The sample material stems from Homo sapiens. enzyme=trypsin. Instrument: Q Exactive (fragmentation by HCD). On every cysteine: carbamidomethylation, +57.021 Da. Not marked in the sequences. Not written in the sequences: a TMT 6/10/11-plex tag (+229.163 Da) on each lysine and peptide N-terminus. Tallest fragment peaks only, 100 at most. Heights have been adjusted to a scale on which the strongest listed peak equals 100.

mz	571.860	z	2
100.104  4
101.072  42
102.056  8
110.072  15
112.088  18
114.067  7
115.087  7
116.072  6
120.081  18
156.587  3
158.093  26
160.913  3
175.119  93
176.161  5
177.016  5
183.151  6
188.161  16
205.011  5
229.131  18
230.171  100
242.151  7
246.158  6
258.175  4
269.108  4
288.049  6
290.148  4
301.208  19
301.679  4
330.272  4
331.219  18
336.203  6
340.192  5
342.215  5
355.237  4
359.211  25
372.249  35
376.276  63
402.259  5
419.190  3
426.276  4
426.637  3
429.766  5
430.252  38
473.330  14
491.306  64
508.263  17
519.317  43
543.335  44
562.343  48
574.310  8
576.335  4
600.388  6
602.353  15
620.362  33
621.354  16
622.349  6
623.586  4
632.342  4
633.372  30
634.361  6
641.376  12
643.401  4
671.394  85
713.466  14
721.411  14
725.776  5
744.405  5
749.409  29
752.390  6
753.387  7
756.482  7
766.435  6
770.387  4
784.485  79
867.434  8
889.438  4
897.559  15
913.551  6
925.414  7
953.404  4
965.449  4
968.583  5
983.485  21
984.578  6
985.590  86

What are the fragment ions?
ion	m/z
y(1)	175.12
y(2)	246.16
y(5)	600.39
y(6)	713.47
b(1)	359.21
b(2)	430.25
b(3)	543.34
b(4)	671.39
b(5)	784.49
b(6)	897.56
b(7)	968.58
y(1)-NH3	158.09
y(2)-NH3	229.13
y(3)-NH3	342.22
a(1)	331.22
a(2)	402.26
a(4)	643.40
a(5)	756.48
internal IQL	355.24
imm. Q	101.07
imm. E	102.06
imm. R-NH3	112.09
intact tag	230.17

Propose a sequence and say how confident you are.
1. EAIQLIAR [confident, 99%]

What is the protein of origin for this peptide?
Phosphoglucomutase-1 (PGM1, P36871), residues 69 to 76.

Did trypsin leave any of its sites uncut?
The peptide contains none.

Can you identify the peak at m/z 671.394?
The annotation at m/z 671.394 is b(4), which stands for the first 4 residues (EAIQ), charge 1+.

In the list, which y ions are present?
y1, y2, y5 and y6.